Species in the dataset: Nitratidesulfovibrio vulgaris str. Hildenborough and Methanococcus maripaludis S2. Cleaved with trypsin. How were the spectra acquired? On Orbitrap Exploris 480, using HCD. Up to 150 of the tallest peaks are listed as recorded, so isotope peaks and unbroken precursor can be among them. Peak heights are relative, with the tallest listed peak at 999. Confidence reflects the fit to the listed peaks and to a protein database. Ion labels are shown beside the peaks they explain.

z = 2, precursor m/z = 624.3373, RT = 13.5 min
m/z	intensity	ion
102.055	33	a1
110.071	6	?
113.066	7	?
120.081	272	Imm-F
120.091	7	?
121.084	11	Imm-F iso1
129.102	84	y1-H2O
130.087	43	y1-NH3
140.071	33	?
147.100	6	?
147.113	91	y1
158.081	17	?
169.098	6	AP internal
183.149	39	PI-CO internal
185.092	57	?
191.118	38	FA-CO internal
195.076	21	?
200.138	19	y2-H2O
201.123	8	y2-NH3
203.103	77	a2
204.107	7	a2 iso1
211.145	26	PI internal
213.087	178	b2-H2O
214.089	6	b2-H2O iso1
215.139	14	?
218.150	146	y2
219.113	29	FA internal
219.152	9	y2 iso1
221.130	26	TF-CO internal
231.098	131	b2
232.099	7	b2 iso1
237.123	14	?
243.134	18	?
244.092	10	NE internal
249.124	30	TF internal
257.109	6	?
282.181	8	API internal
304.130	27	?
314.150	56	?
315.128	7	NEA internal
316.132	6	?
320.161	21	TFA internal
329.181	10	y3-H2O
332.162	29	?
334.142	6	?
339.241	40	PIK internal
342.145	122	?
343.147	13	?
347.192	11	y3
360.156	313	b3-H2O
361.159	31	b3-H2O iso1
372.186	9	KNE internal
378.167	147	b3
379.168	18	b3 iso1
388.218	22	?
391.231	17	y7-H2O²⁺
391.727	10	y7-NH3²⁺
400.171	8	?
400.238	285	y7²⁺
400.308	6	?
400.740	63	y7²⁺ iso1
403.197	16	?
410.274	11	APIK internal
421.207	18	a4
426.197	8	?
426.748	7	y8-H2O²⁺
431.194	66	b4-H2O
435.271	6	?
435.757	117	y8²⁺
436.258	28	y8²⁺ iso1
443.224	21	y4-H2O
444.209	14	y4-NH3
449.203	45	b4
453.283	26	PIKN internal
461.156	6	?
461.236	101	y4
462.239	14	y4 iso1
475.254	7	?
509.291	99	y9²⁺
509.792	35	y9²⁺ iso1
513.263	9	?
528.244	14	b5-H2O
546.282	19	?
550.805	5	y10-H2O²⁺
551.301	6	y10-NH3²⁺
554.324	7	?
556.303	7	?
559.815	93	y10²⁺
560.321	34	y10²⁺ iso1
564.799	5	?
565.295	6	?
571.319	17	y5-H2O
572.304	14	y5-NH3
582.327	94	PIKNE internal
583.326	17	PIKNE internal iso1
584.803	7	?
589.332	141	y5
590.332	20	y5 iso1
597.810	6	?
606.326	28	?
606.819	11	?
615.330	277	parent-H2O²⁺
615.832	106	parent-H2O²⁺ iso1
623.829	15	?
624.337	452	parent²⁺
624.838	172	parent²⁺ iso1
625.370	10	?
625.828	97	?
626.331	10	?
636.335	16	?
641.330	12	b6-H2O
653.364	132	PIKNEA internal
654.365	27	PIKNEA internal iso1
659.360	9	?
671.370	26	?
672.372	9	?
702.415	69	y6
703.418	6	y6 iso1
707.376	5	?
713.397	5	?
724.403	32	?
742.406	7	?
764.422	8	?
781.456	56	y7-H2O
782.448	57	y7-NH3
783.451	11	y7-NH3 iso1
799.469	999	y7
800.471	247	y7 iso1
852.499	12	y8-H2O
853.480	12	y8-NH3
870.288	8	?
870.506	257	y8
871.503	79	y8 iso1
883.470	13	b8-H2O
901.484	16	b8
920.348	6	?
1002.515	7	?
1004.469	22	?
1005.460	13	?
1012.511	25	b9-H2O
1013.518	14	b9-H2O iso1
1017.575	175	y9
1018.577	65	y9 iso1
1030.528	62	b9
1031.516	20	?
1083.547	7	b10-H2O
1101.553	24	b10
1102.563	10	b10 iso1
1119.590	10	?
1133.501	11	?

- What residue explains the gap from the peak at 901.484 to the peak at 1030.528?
  The difference is 129.044, which corresponds to glutamate (E), residue mass 129.043.

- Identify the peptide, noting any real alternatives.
  ETFAPIKNEAK
Probability: 99%

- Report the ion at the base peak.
  Peak m/z 799.469 -> y7: the last 7 residues (PIKNEAK), charge 1+.